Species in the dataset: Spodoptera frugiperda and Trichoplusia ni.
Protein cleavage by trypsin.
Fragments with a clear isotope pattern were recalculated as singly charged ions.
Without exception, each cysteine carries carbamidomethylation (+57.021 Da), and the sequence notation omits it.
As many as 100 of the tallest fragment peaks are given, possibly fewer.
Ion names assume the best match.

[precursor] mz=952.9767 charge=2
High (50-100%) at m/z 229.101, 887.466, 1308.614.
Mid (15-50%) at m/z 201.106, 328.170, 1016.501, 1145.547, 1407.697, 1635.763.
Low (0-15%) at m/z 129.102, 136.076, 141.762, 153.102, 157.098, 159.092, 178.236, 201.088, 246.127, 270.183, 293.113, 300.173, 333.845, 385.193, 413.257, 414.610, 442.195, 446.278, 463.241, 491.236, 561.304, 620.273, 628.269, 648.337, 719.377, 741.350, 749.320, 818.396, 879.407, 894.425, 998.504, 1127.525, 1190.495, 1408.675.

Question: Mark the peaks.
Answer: {"y(3)": 446.278, "y(4)": 561.304, "y(5)": 648.337, "y(6)": 719.377, "y(8)": 887.466, "y(9)": 1016.501, "y(10)": 1145.547, "y(11)": 1308.614, "y(12)": 1407.697, "y(14)": 1635.763, "y(14)++": 818.396, "b(2)": 157.098, "b(3)": 270.183, "y(9)-H2O": 998.504, "y(10)-H2O": 1127.525, "a(2)": 129.102, "int(PM-CO)": 201.106, "int(PM)": 229.101, "int(YQ[+0.9840])": 293.113, "int(WL)": 300.173, "int(PMV)": 328.170, "int(PAASD)": 442.195, "int(PMVY)": 491.236, "int(PMVYQ[+0.9840])": 620.273, "int(PMVYQ[+0.9840]E)": 749.320, "imm(Y)": 136.076, "imm(W)": 159.092}

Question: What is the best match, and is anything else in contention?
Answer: GVLPMVYQ[+0.9840]EPAASDWLK (0.99)

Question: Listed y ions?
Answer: y3, y4, y5, y6, y8, y9, y10, y11, y12 and y14.

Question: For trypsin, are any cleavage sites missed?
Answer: None present.

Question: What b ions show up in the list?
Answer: b2 and b3.

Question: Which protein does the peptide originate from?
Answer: Pyruvate kinase (LOC113500423, A0A7E5W8P4, Trichoplusia ni), residues 473 to 489.